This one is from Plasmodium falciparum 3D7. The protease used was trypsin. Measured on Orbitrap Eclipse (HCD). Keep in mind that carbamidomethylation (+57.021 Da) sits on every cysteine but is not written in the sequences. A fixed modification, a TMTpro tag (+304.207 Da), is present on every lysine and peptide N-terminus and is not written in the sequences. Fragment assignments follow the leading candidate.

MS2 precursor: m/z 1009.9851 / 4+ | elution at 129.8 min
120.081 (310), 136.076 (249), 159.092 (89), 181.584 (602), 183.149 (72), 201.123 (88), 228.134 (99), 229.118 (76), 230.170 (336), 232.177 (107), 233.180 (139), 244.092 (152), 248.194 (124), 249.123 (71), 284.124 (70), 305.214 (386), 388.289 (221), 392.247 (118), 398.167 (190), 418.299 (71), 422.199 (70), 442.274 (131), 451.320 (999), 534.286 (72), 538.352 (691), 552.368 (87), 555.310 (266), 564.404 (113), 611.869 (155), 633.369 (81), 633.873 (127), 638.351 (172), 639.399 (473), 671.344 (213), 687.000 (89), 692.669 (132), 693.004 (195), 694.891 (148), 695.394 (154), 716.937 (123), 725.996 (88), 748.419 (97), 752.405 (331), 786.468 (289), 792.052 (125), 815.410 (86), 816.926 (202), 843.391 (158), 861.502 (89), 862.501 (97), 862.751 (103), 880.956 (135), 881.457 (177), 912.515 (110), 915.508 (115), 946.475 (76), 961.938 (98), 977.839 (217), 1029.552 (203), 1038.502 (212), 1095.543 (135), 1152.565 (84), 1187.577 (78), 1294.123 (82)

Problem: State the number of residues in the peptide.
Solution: Residue count: 26.

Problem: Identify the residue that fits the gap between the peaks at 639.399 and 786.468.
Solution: The gap equals 147.069 and corresponds to phenylalanine (F), which has a residue mass of 147.068.

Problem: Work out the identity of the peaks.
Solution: 120.081 immonium F | 201.123 int ID-CO | 228.134 int IN | 229.118 int ID | 244.092 int NE | 249.123 int FT | 305.214 whole tag | 422.199 b5++ | 442.274 b1+ | 451.320 y1+ | 538.352 y2+ | 638.351 b6++ | 639.399 y3+ | 671.344 b3+ | 694.891 b7++ | 695.394 b7++ isotope | 752.405 b8++ | 786.468 y4+ | 816.926 b9++ | 843.391 b5+ | 880.956 b10++ | 881.457 b10++ isotope | 915.508 y5+ | 946.475 b11++ | 1029.552 y6+ | 1038.502 b13-H3PO4++

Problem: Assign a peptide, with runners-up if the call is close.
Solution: HNDGDKIDEQMS(ph)DINS(ph)VDLINEFTSK, probability 99%